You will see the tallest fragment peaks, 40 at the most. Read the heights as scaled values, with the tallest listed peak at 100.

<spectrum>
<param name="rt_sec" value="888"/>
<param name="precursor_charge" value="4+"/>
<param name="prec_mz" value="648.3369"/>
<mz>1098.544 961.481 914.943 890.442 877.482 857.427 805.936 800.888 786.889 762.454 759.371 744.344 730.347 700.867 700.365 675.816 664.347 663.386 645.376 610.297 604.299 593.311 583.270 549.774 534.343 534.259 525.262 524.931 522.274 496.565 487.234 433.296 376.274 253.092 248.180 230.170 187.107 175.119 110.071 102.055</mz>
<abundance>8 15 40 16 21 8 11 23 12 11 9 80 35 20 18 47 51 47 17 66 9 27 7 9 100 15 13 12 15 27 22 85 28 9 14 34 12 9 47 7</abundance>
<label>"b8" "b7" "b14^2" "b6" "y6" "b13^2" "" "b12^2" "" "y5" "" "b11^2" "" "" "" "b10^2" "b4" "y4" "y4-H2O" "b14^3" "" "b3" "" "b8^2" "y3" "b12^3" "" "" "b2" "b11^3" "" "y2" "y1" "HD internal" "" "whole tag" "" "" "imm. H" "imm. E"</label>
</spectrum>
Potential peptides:
- [TMT6plex]-YEAAPEAHHDHLIDVETGK[TMT6plex] - 0.99
Mods: a TMT 6/10/11-plex tag on the N-terminus and a TMT 6/10/11-plex tag on K19
Chemical formula: C109[13C]8H178N28[15N]2O36
Monoisotopic mass: 2589.3229 Da
Precursor mass error: -1.7 ppm
Explained intensity: 81%
Organism: Qipengyuania flava
Residues whose order the peaks leave open: Y1-E2, P5-E6, H9-D10

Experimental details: Source organism: Qipengyuania flava. Conditions of this sample: strain: 21-3; genome: CP032228; material: cells; genotype: wild type; medium: 2216E marine broth in artificial seawater. Protein cleavage by trypsin. The mass spectrometer used was Q Exactive Plus, with HCD as the fragmentation method.